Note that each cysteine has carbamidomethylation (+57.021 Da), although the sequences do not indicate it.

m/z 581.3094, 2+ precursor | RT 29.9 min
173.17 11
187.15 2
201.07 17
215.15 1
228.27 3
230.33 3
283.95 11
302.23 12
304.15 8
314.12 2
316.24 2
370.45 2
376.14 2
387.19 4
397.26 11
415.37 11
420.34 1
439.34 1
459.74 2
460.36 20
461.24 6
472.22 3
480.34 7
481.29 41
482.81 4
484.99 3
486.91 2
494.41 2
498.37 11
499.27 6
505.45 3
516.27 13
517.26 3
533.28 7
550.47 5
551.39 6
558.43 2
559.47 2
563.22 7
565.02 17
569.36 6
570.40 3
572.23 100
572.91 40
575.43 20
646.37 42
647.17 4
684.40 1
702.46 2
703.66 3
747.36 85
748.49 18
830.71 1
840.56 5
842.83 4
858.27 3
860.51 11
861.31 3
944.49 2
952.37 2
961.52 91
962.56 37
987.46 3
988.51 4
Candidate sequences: {"TVTITADGVER": 0.99}
Intensity explained: 78% | Protein: Proteasome subunit beta (ACA1_069610, L8HG01) | Residues: 193-203 | Protein's organism: Acanthamoeba castellanii | Order taken from the database: T1-V2, G8-V9
Peak assignments:
572.23,prec-H2O^2+
961.52,y9
747.36,y7
646.37,y6
481.29,y9^2+
962.56,y9 M+1
460.36,y4
575.43,y5
748.49,y7 M+1
201.07,b2
516.27,b5
302.23,b3
860.51,y8
397.26,b4-H2O
498.37,b5-H2O
415.37,b4
173.17,a2
304.15,y2
569.36,b6-H2O
461.24,y4 M+1
840.56,b9-H2O
647.17,y6 M+1
387.19,a4
517.26,b5 M+1
987.46,b10
570.40,b6-H2O M+1
702.46,b7
944.49,y9-NH3
684.40,b7-H2O

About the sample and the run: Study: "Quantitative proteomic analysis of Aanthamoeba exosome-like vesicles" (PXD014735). Taxonomy: Acanthamoeba castellanii. Sample details: strain: ATCC 30010; material: extracellular vesicles from culture supernatant; medium: PYG medium (proteose peptone yeast extract glucose); extract: exosome-like vesicle protein, trypsin digest, desalted. The enzyme used for digestion was trypsin. Acquisition: CID on LTQ Orbitrap. Fragment tolerance: 0.5 m/z.